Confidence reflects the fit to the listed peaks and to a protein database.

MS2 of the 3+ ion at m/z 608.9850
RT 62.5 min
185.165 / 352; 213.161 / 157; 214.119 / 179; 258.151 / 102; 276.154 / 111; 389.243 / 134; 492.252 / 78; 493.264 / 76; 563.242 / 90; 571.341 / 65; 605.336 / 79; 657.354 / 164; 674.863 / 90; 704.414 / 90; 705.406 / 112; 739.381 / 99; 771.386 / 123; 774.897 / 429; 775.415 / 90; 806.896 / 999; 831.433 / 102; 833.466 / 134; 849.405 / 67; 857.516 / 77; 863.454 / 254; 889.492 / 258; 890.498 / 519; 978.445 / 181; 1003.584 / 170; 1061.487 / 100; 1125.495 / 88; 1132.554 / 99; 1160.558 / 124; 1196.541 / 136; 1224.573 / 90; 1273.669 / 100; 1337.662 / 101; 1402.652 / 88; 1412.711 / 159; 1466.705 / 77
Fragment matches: 276.154 y2; 389.243 y3; 1412.711 y11; 771.386 y12++; 806.896 y13++; 863.454 y14++; 213.161 b2; 1337.662 b11; 775.415 b13++; 258.151 y2-H2O; 1125.495 y9-H2O; 185.165 a2
Candidate peptides:
  VLAEIRSEYEM[Oxidation]VIEK [almost certain]
Modifications: oxidation on M11
Elemental formula: C80H133N19O27S
Calculated monoisotopic mass: 1823.9339 Da
Error: -0.4 ppm
Backbone bonds with an ion: 7 of 14
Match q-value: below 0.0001
Precursor neutral mass: 1823.933 Da
Order taken from the database: I5-M11, E14-K15

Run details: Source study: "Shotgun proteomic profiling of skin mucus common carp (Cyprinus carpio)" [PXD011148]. The origin of the sample is Cyprinus carpio. Protease for the digest: trypsin. What were the spectra measured on? TripleTOF 5600.